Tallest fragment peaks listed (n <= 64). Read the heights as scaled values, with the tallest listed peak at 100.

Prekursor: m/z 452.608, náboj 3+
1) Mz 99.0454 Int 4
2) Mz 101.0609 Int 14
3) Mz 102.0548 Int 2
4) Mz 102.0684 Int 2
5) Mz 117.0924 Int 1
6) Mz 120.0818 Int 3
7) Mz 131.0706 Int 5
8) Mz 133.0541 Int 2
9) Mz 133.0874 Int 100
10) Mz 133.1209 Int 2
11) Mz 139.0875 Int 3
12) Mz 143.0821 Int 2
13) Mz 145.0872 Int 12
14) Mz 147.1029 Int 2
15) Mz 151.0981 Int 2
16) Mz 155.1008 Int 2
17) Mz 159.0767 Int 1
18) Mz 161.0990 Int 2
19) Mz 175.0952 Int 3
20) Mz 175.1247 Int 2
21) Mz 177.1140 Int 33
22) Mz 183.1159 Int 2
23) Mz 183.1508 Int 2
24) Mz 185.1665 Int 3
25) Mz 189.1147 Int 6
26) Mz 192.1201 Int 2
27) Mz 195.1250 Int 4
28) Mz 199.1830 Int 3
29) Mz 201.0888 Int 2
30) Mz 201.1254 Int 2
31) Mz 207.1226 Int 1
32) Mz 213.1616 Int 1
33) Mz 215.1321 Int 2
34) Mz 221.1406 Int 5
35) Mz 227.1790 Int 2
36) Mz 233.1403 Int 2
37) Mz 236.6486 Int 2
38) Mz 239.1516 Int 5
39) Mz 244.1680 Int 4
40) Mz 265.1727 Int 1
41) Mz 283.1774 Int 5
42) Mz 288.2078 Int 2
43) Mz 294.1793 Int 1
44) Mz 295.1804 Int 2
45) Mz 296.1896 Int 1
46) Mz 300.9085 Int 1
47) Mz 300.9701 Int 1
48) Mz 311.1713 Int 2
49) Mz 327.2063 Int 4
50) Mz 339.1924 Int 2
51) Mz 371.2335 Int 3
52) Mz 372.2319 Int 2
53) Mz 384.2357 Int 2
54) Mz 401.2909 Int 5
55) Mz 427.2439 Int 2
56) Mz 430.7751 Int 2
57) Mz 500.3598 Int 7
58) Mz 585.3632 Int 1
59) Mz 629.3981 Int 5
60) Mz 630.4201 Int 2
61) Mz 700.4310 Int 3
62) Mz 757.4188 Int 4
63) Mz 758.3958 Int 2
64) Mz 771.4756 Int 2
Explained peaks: imm. E = 102.0548, a2 = 199.1830, b2 = 227.1790, y2 = 288.2078, y3 = 401.2909, y4 = 500.3598, y5 = 629.3981, y6 = 700.4310, y7 = 771.4756
Suggested sequence: LLSAAEAAEVILR
Certainty: 0.90
Calculated mass: 1354.7820 Da | Explained intensity: 10% | Protein: T-complex protein 1 subunit beta (CCT2, P78371) | Location: 504-516 | Taxon: Homo sapiens | Order taken from the database: S3-E6, L12-R13

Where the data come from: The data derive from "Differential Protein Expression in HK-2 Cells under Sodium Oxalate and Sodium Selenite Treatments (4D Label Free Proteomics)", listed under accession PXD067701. The sample comes from Homo sapiens. Conditions of this sample: strain: HK-2; material: cells. The proteins were cleaved with trypsin. Note that the data were acquired on Q Exactive with HCD fragmentation.